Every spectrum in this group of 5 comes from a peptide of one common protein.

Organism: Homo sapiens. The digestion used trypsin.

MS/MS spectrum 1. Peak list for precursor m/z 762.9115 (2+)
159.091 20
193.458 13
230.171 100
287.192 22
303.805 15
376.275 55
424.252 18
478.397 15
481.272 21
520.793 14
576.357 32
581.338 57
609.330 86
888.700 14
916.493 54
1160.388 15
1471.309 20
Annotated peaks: 376.275 is y1 +K[+229.1629]; 576.357 is y3 +AE; 916.493 is y7; 287.192 is b1 +[+229.1629]-G; 424.252 is b2 +H; 481.272 is b3 +G; 609.330 is b4 +Q; 581.338 is a4; 230.171 is cleaved tag
Proposed peptide: [+229.1629]-GHGQPGADAEK[+229.1629], probability 99%

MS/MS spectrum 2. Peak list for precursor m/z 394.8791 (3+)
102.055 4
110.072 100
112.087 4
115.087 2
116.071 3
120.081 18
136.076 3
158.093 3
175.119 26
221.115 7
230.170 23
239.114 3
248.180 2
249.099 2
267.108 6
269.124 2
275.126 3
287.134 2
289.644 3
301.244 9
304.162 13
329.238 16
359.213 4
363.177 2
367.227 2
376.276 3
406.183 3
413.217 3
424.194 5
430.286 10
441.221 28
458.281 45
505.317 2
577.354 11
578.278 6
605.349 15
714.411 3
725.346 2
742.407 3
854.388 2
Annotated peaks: 175.119 is y1 +R; 304.162 is y2 +E; 441.221 is y3 +H; 221.115 is y3^2+; 578.278 is y4 +H; 289.644 is y4^2+; 725.346 is y5 +F; 363.177 is y5^2+; 854.388 is y6 +E; 329.238 is b1 +[+229.1629]-V; 458.281 is b2 +E; 605.349 is b3 +F; 742.407 is b4 +H; 158.093 is y1-17; 287.134 is y2-17; 424.194 is y3-17; 301.244 is a1; 430.286 is a2; 577.354 is a3; 714.411 is a4; 239.114 is int. HE-28; 249.099 is int. HE-18; 267.108 is int. HE; 275.126 is int. HH; 102.055 is immonium E; 110.072 is immonium H; 112.087 is immonium R-17; 120.081 is immonium F; 230.170 is cleaved tag
Proposed peptide: [+229.1629]-VEFHHER, probability 99%

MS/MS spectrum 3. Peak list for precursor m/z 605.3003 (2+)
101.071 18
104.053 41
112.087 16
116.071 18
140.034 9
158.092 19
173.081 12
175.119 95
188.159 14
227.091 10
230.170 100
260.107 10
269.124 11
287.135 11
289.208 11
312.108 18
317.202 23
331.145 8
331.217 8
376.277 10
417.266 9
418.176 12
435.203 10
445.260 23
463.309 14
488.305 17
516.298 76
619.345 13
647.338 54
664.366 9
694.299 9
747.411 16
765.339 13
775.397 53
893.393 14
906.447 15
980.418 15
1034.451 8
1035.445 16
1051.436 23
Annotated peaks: 175.119 is y1 +R; 435.203 is y3 +ME; 694.299 is y5 +MQ; 765.339 is y6 +A; 893.393 is y7 +Q; 317.202 is b1 +[+229.1629]-S; 445.260 is b2 +Q; 516.298 is b3 +A; 647.338 is b4 +M; 775.397 is b5 +Q; 906.447 is b6 +M; 158.092 is y1-17; 287.135 is y2-17; 418.176 is y3-17; 289.208 is a1; 417.266 is a2; 488.305 is a3; 619.345 is a4; 260.107 is int. MQ; 331.145 is int. QAM; 101.071 is immonium Q; 104.053 is immonium M; 112.087 is immonium R-17; 230.170 is cleaved tag
Proposed peptide: [+229.1629]-SQAMQMER, probability 99%

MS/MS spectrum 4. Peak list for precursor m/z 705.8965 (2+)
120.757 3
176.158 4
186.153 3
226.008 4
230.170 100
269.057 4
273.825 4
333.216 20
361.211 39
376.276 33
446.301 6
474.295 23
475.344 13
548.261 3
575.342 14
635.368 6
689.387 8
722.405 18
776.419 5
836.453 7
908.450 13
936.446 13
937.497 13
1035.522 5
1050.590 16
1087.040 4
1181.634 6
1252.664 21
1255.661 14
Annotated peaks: 376.276 is y1 +K[+229.1629]; 475.344 is y2 +V; 635.368 is y3 +C[+57.0215]; 722.405 is y4 +S; 836.453 is y5 +N; 937.497 is y6 +T; 1050.590 is y7 +L; 361.211 is b1 +[+229.1629]-M; 474.295 is b2 +L; 575.342 is b3 +T; 689.387 is b4 +N; 776.419 is b5 +S; 936.446 is b6 +C[+57.0215]; 1035.522 is b7 +V; 333.216 is a1; 446.301 is a2; 908.450 is a6; 230.170 is cleaved tag
Proposed peptide: [+229.1629]-MLTNSC[+57.0215]VK[+229.1629], probability 99%

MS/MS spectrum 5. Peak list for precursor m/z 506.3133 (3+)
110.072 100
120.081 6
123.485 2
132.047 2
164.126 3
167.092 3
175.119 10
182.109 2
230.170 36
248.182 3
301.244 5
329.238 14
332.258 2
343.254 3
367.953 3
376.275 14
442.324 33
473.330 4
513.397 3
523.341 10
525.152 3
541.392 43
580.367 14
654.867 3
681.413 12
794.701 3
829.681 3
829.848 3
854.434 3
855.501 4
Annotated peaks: 376.275 is y1 +K[+229.1629]; 523.341 is y2 +F; 580.367 is y3 +G; 681.413 is y4 +T; 329.238 is b1 +[+229.1629]-V; 442.324 is b2 +I; 541.392 is b3 +V; 301.244 is a1; 513.397 is a3; 110.072 is immonium H; 120.081 is immonium F; 230.170 is cleaved tag
Proposed peptide: [+229.1629]-VIVHSATGFK[+229.1629], probability 99%

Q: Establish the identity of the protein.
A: Breakpoint cluster region protein (BCR, P11274).

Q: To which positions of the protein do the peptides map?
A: GHGQPGADAEK (164-174), VEFHHER (180-186), SQAMQMER (205-212), MLTNSCVK (881-888), VIVHSATGFK (915-924).

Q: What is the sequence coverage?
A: 3% of the protein: 44 of 1271 residues.